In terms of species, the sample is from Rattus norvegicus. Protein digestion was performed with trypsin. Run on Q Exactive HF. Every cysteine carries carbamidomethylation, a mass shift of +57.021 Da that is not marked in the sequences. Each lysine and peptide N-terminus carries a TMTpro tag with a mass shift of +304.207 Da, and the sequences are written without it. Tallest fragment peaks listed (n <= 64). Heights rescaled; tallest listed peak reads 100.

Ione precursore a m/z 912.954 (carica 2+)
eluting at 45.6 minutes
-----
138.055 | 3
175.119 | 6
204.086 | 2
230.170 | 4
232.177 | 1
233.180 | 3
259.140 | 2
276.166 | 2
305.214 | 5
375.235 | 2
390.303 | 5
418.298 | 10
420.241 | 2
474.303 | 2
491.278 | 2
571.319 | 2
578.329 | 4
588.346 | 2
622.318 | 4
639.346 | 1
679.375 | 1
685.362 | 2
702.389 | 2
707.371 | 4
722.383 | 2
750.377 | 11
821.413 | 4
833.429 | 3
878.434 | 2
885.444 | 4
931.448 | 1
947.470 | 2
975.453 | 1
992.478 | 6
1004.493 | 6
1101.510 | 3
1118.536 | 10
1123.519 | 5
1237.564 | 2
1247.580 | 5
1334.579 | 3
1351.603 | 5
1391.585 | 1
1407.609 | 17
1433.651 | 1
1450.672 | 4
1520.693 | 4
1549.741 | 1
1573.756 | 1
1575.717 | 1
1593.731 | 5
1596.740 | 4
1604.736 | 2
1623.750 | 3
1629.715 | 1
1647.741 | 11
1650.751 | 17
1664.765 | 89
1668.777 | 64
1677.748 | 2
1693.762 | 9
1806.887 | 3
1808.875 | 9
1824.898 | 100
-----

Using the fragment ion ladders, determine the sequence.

Since the precursor at m/z 912.954 has charge 2+, its neutral mass is 1823.893 Da.

y-ion ladder, read starting at the C-terminus, from H2O plus a proton (19.018):
y1 175.119: +156.101 = R
y2 276.166: +101.047 = T
y3 375.235: +99.069 = V
y4 474.303: +99.068 = V
y5 588.346: +114.043 = N
y6 702.389: +114.043 = N
y7 833.429: +131.040 = M
y8 947.470: +114.041 = N
y9 1004.493: +57.023 = G
y10 1118.536: +114.043 = N
y11 1247.580: +129.044 = E
y12 1407.609: +160.029 = C(+57.02)
The last y ion falls 417.29 short of MH+, which corresponds to L/I with the terminal +304.21

The b series is read from the N-terminus and starts from a proton (1.007):
b1 418.298: +417.291 = L/I with the terminal +304.21
b2 578.329: +160.031 = C(+57.02)
b3 707.371: +129.042 = E
b4 821.413: +114.042 = N
b5 878.434: +57.021 = G
b6 992.478: +114.044 = N
b7 1123.519: +131.041 = M
b8 1237.564: +114.045 = N
b9 1351.603: +114.039 = N
b10 1450.672: +99.069 = V
b11 1549.741: +99.069 = V
Spacing between the final b ion and MH+ minus water: 257.15 = a gap, perhaps R + T

It matches LCENGNMNNVVTR, which is 1823.894 Da by calculation. Telling L from I takes more than these masses.

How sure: 0.99
Annotation:
y1	175.12
y2	276.17
y3	375.24
y4	474.30
y5	588.35
y6	702.39
y7	833.43
y8	947.47
y9	1004.49
y10	1118.54
y11	1247.58
y12	1407.61
b1	418.30
b2	578.33
b3	707.37
b4	821.41
b5	878.43
b6	992.48
b7	1123.52
b8	1237.56
b9	1351.60
b10	1450.67
b11	1549.74
y2-NH3	259.14
y5-NH3	571.32
y6-NH3	685.36
y10-NH3	1101.51
b6-NH3	975.45
b9-NH3	1334.58
b10-NH3	1433.65
a1	390.30
a3	679.38
p	1824.90
cleaved tag	305.21